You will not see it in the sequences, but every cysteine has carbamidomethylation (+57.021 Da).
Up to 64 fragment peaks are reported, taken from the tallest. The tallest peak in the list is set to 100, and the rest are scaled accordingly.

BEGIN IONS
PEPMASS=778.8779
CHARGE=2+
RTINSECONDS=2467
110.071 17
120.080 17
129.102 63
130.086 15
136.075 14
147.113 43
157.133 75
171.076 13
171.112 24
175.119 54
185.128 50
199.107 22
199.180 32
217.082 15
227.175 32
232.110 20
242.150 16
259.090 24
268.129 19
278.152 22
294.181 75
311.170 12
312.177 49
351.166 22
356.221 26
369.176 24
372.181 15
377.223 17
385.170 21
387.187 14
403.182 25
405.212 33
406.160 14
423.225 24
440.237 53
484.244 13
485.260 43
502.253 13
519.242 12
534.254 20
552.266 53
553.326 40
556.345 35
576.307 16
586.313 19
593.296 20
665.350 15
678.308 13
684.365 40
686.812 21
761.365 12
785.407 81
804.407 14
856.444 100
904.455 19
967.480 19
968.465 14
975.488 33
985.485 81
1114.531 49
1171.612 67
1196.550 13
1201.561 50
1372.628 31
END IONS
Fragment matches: 175.119: y1, 312.177: y2, 440.237: y3, 553.326: y4, 684.365: y5, 785.407: y6, 856.444: y7, 985.485: y8, 1114.531: y9, 1201.561: y10, 1372.628: y12, 686.812: y12²⁺, 185.128: b2, 242.150: b3, 967.480: y8-H2O, 968.465: y8-NH3, 484.244: y8-H2O²⁺, 678.308: y12-NH3²⁺, 157.133: a2, 171.112: internal LG, 217.082: internal SE, 259.090: internal EE, 110.071: immonium H
Match: ALGNSEEATMLQHR
Chance of being right: 0.99
Other candidates: n/a
PTMs: none
Chemical formula: C63H105N21O23S
Precursor error: -0.0 ppm
Backbone bonds with an ion: 12 of 13
Protein's organism: Homo sapiens
Residues whose order the peaks leave open: A1-L2

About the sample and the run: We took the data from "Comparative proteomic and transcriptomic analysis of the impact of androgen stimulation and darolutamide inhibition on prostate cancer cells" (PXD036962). Organism(s): Homo sapiens. Sample conditions: strain: VCaP; material: prostate cancer cell line. Cleavage enzyme: trypsin. The peptide ions were fragmented by HCD; the mass spectrometer was Q Exactive Plus.